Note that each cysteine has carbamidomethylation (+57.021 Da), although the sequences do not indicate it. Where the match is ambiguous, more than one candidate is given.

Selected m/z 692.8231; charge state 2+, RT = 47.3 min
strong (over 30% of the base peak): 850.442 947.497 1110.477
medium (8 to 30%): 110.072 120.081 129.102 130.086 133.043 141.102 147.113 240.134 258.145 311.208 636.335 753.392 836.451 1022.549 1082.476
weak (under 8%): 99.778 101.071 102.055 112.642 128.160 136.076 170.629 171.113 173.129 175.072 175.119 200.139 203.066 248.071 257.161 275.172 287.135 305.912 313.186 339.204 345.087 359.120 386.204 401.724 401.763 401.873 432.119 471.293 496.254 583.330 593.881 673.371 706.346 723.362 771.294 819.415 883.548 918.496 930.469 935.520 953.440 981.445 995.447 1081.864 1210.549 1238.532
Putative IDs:
  DSCSVLSPLEQK + a sodium ion in place of a proton (+21.982 Da) (site open) 90%
Organism: Schistosoma mansoni
Observed mass: 1383.632 Da
Annotation: 147.113 [y1], 275.172 [y2], 636.335 [y5], 723.362 [y6], 836.451 [y7], 935.520 [y8], 1022.549 [y9], 203.066 [b2], 1110.477 [b10], 1238.532 [b11], 129.102 [y1-H2O], 130.086 [y1-NH3], 257.161 [y2-H2O], 258.145 [y2-NH3], 706.346 [y6-NH3], 819.415 [y7-NH3], 918.496 [y8-NH3], 345.087 [b3-H2O], 432.119 [b4-H2O], 175.072 [a2], 1082.476 [a10], 101.071 [Q immonium], 133.043 [C(cam) immonium]

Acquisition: Sample: Schistosoma mansoni. The sample: material: esophageal fragment; time: adult, 45 days after mouse infection. For digestion, trypsin was used.